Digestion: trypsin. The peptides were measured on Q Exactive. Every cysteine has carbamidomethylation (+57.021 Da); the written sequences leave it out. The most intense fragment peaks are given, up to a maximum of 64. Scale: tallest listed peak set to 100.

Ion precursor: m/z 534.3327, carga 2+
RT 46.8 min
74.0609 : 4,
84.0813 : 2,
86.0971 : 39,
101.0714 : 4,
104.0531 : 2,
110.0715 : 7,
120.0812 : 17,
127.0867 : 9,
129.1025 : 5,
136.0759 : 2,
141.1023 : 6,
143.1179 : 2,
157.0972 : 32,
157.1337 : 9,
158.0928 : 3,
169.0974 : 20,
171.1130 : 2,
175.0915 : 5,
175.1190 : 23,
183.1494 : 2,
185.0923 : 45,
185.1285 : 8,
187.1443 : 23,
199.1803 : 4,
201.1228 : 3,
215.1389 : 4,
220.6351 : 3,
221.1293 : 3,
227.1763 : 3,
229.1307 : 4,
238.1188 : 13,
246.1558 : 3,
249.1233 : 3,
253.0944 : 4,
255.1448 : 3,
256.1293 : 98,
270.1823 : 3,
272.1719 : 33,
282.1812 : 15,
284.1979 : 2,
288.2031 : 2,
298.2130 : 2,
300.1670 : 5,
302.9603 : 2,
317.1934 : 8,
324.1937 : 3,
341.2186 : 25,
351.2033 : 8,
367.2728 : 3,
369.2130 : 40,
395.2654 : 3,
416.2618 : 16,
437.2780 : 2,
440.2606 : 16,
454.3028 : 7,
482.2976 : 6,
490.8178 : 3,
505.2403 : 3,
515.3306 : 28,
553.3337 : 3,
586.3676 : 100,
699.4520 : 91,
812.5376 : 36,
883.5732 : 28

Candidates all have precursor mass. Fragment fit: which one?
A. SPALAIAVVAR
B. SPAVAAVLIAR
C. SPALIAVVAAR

Answer: C
Per candidate, the matched b and y ions number 11 for A, 7 for B and 15 for C.

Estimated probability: 99%
Peak labels:
m/z 586.3676: y6
m/z 256.1293: b3
m/z 699.4520: y7
m/z 185.0923: b2
m/z 369.2130: b4
m/z 86.0971: imm L/I
m/z 812.5376: y8
m/z 157.0972: a2
m/z 515.3306: y5
m/z 883.5732: y9
m/z 341.2186: a4
m/z 175.1190: y1
m/z 169.0974: internal PA
m/z 416.2618: y4
m/z 282.1812: internal PAL
m/z 238.1188: b3-H2O
m/z 157.1337: internal AL-CO
m/z 185.1285: internal AL
m/z 351.2033: b4-H2O
m/z 317.1934: y3
m/z 454.3028: a5
m/z 141.1023: internal PA-CO
m/z 482.2976: b5
m/z 300.1670: y3-NH3
m/z 199.1803: internal LI-CO
m/z 229.1307: y2-NH3
m/z 270.1823: internal AVV
m/z 158.0928: y1-NH3
m/z 395.2654: internal PALI
m/z 246.1558: y2
m/z 490.8178: y10 2+
m/z 553.3337: b6
m/z 227.1763: internal LI
m/z 171.1130: internal AV
m/z 298.2130: internal ALI
m/z 284.1979: internal IAV
m/z 143.1179: internal AV-CO